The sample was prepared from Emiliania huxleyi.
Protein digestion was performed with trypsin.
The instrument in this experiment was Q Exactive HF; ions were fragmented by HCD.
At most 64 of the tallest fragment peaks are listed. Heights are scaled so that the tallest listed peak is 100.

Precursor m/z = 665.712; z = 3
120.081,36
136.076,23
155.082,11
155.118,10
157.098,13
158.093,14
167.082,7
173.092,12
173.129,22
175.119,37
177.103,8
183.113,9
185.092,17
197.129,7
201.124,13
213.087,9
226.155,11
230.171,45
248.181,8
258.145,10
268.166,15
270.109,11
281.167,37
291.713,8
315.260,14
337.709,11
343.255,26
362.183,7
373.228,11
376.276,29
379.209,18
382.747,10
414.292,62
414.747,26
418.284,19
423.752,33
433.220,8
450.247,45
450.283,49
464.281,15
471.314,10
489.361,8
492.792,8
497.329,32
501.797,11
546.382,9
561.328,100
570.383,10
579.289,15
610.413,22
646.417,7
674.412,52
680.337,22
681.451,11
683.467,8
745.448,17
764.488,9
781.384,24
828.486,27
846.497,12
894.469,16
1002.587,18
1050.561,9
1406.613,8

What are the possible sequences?
[+229.1629]-IAM[+15.9949]LATVGVLTTEAGFR - secure

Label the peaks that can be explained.
175.119: y1 +R
379.209: y3 +GF
450.247: y4 +A
579.289: y5 +E
680.337: y6 +T
781.384: y7 +T
894.469: y8 +L
1050.561: y10 +GV
343.255: b1 +[+229.1629]-I
414.292: b2 +A
561.328: b3 +M[+15.9949]
674.412: b4 +L
745.448: b5 +A
846.497: b6 +T
1002.587: b8 +VG
158.093: y1-17
362.183: y3-17
433.220: y4-17
497.329: b3-64
610.413: b4-64
681.451: b5-64
828.486: b6-18
315.260: a1
646.417: a4
155.082: internal-AT-18
157.098: internal-VG
173.092: internal-AT
173.129: internal-TV-28
183.113: internal-TV-18
201.124: internal-TV
258.145: internal-TVG
120.081: imm(F)
230.171: cleaved tag

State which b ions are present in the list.
b1, b2, b3, b4, b5, b6 and b8.